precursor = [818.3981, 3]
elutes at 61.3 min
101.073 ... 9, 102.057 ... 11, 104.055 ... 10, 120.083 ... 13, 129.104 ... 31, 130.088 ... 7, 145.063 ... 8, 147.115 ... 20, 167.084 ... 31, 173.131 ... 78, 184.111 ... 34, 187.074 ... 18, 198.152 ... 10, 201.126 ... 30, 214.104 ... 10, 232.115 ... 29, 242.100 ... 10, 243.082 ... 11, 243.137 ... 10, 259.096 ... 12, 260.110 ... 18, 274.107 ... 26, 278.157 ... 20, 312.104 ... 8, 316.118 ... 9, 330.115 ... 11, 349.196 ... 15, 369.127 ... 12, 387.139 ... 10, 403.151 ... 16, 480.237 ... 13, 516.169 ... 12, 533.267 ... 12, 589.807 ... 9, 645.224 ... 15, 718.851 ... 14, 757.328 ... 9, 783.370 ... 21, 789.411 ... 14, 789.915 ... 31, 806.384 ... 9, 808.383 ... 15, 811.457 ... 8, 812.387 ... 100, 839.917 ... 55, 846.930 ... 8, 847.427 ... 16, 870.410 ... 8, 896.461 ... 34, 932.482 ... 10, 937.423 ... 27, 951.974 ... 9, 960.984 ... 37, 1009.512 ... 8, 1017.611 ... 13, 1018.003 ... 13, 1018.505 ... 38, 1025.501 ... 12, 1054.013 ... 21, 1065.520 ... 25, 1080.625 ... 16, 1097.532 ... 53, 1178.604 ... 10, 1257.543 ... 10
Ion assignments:
* 147.115 = y1
* 278.157 = y2
* 349.196 = y3
* 480.237 = y4
* 808.383 = y7
* 937.423 = y8
* 1065.520 = y9
* 533.267 = y9++
* 1178.604 = y10
* 589.807 = y10++
* 718.851 = y12++
* 783.370 = y13++
* 839.917 = y14++
* 896.461 = y15++
* 960.984 = y16++
* 1025.501 = y17++
* 1054.013 = y18++
* 1097.532 = y19++
* 260.110 = b2
* 129.104 = y1-H2O
* 130.088 = y1-NH3
* 951.974 = y16-H2O++
* 242.100 = b2-H2O
* 243.082 = b2-NH3
* 330.115 = b3-NH3
* 387.139 = b4-NH3
* 645.224 = b6-NH3
* 757.328 = b7-H2O
* 870.410 = b8-H2O
* 1257.543 = b11-H2O
* 101.073 = a1
* 232.115 = a2
* 812.387 = prec-H2O+++
* 145.063 = SG internal
* 187.074 = GE internal
* 243.137 = EI internal
* 259.096 = EE internal
* 274.107 = SGE internal
* 316.118 = GEE internal
* 403.151 = SGEE internal
* 102.057 = imm E
* 104.055 = imm M
Peptide candidates:
1. QMSGEEILEEEIKEAQEMAMK [90%]
Chemical formula: C101H169N25O39S3
Calculated mass: 2452.1172 Da
Error: +22.5 ppm
Explained intensity: 66%
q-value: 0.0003
Precursor neutral mass: 2452.172 Da

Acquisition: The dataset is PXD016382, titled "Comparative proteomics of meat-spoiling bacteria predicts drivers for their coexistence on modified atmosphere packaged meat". Sample conditions: material: bacterial cells; medium: meat simulation medium; time: exponential growth phase. Digestion: trypsin. Fragmentation by HCD; spectra measured on Q Exactive HF-X.